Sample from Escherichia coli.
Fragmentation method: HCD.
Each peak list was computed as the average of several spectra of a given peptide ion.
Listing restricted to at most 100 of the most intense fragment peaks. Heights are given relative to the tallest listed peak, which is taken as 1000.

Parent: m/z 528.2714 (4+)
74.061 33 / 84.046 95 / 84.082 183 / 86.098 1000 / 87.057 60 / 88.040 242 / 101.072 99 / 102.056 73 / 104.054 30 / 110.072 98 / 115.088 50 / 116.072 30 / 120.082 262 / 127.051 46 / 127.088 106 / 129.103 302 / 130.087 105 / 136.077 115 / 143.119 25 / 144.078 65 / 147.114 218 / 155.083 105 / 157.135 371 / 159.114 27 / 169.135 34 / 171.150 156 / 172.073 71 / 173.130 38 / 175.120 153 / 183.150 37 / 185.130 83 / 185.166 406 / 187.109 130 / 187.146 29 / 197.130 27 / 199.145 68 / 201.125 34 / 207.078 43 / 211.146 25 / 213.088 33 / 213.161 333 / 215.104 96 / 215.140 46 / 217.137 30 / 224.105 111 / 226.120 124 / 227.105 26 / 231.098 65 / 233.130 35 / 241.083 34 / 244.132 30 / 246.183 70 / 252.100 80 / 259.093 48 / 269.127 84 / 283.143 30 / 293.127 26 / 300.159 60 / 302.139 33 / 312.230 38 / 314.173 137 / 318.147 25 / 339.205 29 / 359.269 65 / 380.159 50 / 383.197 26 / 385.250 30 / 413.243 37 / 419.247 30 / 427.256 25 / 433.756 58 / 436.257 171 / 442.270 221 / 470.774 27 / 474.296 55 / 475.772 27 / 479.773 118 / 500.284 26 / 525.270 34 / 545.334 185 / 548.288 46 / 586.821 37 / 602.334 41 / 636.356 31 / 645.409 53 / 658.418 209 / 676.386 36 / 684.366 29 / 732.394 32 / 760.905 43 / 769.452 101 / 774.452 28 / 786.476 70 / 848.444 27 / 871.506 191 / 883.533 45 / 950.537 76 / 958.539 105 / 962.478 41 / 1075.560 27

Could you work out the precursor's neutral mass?
In daltons, 2109.056, from (m/z − 1.00728) × 4.

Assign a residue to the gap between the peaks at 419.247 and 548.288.
Observed 129.041, residue mass 129.043, matched to glutamate (E).

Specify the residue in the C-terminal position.
R = arginine.

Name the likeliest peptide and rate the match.
1) AIEEFGPYKINGDKEIMR - 0.99

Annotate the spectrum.
m/z 84.046: imm. E-H2O
m/z 84.082: imm. K-NH3
m/z 86.098: imm. L/I
m/z 87.057: imm. N
m/z 88.040: imm. D
m/z 102.056: imm. E
m/z 104.054: imm. M
m/z 120.082: imm. F
m/z 136.077: imm. Y
m/z 157.135: a2
m/z 175.120: y1
m/z 185.130: b2
m/z 314.173: b3
m/z 318.147: GPY internal
m/z 419.247: y3
m/z 548.288: y4
m/z 602.334: y10 2+
m/z 676.386: y5
m/z 732.394: y12 2+
m/z 760.905: y13 2+
m/z 848.444: y7
m/z 962.478: y8
m/z 1075.560: y9

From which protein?
Pyrimidine/purine nucleotide 5'-monophosphate nucleosidase (ppnN, P0ADR8), residues 407 to 424.

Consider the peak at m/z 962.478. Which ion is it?
m/z 962.478 is due to y8, that is, the last 8 residues (NGDKEIMR), charge 1+.

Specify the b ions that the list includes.
b2 and b3.

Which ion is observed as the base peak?
For m/z 86.098, the assignment is imm. L/I: the immonium ion of leucine or isoleucine.